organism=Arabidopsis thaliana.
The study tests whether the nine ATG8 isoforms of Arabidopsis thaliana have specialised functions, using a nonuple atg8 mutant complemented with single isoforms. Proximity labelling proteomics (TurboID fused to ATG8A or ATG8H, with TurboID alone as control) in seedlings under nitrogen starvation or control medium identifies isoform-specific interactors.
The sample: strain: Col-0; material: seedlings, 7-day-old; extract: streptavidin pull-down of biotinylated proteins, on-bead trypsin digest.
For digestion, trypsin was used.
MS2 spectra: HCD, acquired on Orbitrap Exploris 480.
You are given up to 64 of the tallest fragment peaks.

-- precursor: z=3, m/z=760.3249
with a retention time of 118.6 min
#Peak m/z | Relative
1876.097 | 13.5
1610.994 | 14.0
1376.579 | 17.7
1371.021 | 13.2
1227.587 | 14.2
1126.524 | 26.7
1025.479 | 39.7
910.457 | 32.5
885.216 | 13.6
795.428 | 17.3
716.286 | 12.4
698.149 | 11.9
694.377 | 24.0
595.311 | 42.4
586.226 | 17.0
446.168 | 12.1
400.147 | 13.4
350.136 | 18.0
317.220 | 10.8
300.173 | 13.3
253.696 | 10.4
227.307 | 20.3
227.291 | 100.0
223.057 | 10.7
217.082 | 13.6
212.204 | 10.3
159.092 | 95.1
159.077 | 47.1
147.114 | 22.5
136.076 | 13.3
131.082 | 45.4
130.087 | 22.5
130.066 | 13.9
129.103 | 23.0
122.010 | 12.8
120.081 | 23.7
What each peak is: 147.114 is y1; 317.220 is y3; 595.311 is y5; 694.377 is y6; 795.428 is y7; 910.457 is y8; 1025.479 is y9; 1126.524 is y10; 1227.587 is y11; 1376.579 is y12; 159.077 is b2; 129.103 is y1-18; 130.087 is y1-17; 400.147 is b5-18; 586.226 is b6-18; 131.082 is a2; 217.082 is TD internal; 300.173 is WL internal; 350.136 is YDA internal; 446.168 is DGSW internal; 136.076 is imm(Y); 159.092 is imm(W)
Proposed peptide: SADGSWLWC(mmts)TTDDTVYDAVK
Confidence: confident, 99%
Modifications: methylthio (MMTS) blocking on C9
Chemical formula: C99H143N23O35S2
Error: -1.3 ppm
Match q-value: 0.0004
Precursor neutral mass: 2277.953 Da